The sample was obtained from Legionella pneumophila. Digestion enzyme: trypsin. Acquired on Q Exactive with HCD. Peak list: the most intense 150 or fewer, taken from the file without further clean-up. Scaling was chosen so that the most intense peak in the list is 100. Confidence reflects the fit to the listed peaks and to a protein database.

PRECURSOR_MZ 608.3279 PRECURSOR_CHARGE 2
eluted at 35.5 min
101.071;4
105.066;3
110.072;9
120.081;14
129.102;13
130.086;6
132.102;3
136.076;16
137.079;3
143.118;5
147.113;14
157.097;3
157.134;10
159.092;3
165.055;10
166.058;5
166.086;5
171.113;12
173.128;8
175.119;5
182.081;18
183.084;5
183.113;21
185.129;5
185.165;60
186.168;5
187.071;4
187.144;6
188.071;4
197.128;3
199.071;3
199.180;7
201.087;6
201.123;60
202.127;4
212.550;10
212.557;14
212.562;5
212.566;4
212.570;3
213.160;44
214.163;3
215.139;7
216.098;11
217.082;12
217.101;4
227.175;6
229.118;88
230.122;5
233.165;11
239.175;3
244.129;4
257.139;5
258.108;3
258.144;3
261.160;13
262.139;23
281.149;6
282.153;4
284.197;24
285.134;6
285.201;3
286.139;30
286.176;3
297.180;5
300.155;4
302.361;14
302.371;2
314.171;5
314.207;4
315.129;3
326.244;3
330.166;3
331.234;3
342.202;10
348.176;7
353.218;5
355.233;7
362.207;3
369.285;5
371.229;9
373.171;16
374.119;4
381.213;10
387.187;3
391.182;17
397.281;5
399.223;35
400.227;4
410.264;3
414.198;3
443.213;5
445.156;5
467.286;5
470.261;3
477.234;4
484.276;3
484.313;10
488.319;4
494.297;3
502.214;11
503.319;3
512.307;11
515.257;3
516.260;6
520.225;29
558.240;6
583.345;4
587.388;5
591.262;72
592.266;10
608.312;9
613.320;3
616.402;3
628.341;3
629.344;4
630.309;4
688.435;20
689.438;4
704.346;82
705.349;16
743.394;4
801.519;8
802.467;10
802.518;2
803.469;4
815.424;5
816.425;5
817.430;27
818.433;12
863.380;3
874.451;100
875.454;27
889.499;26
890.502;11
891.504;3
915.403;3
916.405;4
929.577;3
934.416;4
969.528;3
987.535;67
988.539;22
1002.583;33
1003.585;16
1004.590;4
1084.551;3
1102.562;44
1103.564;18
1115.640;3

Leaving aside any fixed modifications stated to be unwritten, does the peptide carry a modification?
No reportable modification.

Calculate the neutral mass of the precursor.
1214.641 Da, i.e. (m/z − 1.00728) × 2.

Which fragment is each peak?
147.113 = y1, 262.139 = y2, 391.182 = y3, 520.225 = y4, 591.262 = y5, 704.346 = y6, 817.430 = y7, 874.451 = y8, 987.535 = y9, 1102.562 = y10, 229.118 = b2, 342.202 = b3, 399.223 = b4, 512.307 = b5, 129.102 = y1-H2O, 130.086 = y1-NH3, 244.129 = y2-H2O, 373.171 = y3-H2O, 502.214 = y4-H2O, 969.528 = y9-H2O, 1084.551 = y10-H2O, 381.213 = b4-H2O, 494.297 = b5-H2O, 201.123 = a2, 314.207 = a3, 371.229 = a4, 484.313 = a5, 143.118 = internal LG-CO, 157.134 = internal LA-CO, 171.113 = internal LG, 185.129 = internal LA, 199.180 = internal LL-CO, 201.087 = internal AE, 227.175 = internal LL, 284.197 = internal LGL, 286.139 = internal DLG, 314.171 = internal LAE, 355.233 = internal GLLA, 374.119 = internal EED, 397.281 = internal LGLL, 443.213 = internal LAEE, 445.156 = internal AEED, 202.127 = a2 13C, 230.122 = b2 13C, 285.201 = internal LGL 13C, 400.227 = b4 13C, 592.266 = y5 13C, 705.349 = y6 13C, 818.433 = y7 13C, 875.454 = y8 13C, 988.539 = y9 13C, 1103.564 = y10 13C

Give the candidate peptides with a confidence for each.
IDLGLLAEEDK
Posterior probability: 99%

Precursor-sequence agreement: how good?
Calc. m/z 608.3270, error +1.5 ppm.

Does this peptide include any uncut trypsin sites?
None present.

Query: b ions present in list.
b2, b3, b4 and b5.

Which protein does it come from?
Type 4 adapter protein IcmW (icmW, Q5ZS31), residues 59 to 69.